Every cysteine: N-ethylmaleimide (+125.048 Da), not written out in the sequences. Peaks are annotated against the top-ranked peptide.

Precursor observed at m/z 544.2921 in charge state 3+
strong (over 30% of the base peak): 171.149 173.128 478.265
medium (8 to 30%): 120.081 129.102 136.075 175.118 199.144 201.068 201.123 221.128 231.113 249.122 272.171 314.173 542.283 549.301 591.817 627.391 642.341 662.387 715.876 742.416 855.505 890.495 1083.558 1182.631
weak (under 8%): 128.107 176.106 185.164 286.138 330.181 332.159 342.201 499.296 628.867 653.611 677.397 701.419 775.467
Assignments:
173.128: a2
120.081: imm. F
201.123: b2
1083.558: y8
175.118: y1
742.416: y6
542.283: y8 2+
627.391: y5
715.876: y11 2+
591.817: y9 2+
642.341: y10 2+
272.171: y2
231.113: internal FT-H2O
221.128: internal FT-CO
855.505: y7
1182.631: y9
249.122: internal FT
499.296: y4
330.181: b3-H2O
Rank 1: SIFTVCLDKQVPR - very high, 99%
Modifications: only the fixed ones
Calculated mass: 1629.8549 Da
Error: -0.2 ppm
Bond coverage: 10 of 12
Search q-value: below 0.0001
Protein match: Carnitine O-acetyltransferase (Crat, Q704S8)
Protein's organism: Rattus norvegicus
Measured neutral mass: 1629.854 Da
Residues the ladder does not order: S1-I2, Q10-V11
Likely co-fragmented peptide: VVDLLAPYAK (2+, m/z 544.82): b2 199.144, b3 314.173, y4 478.265, y5 549.301, y6 662.387, y7 775.467, y8 890.495

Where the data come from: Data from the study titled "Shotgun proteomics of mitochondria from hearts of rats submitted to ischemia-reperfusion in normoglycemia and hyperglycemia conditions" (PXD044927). The sample under study is from Rattus norvegicus. Conditions of this sample: material: cardiac mitochondria; treatment: ex vivo ischemia-reperfusion; medium: hyperglycemic Krebs-Henseleit buffer. Enzyme used for proteolysis: trypsin. MS used: Q Exactive HF.